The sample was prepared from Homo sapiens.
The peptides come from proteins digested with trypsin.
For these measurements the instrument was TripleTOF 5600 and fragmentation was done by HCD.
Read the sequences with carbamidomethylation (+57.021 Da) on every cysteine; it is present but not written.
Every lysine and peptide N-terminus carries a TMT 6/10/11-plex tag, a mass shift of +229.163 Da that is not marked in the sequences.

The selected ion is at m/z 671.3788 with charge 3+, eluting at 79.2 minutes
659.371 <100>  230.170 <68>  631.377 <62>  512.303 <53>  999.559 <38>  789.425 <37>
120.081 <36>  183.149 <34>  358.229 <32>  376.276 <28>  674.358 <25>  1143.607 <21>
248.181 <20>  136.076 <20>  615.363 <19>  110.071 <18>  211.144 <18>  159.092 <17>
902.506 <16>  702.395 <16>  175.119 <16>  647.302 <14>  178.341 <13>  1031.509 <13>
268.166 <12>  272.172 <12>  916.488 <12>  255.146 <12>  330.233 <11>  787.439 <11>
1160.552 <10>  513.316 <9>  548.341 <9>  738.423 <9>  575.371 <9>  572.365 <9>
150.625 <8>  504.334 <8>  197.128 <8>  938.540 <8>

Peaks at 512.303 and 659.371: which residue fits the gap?
For a gap of 147.068, the match is phenylalanine (F), with residue mass 147.068.

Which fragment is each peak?
175.12	y1 +R
272.17	y2 +P
615.36	y5 +PVF
702.40	y6 +S
789.43	y7 +S
902.51	y8 +L
999.56	y9 +P
1143.61	y11 +GS
358.23	b2 +GA
512.30	b4 +PG
659.37	b5 +F
255.15	y2-NH3
738.42	b6-H2O
330.23	a2
631.38	a5
183.15	int PL-CO
197.13	int PV
211.14	int PL
268.17	int PLG
120.08	immonium F
230.17	cleaved tag

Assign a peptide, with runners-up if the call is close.
GAPGFPLGSPLSSPVFPR (confidence 99%)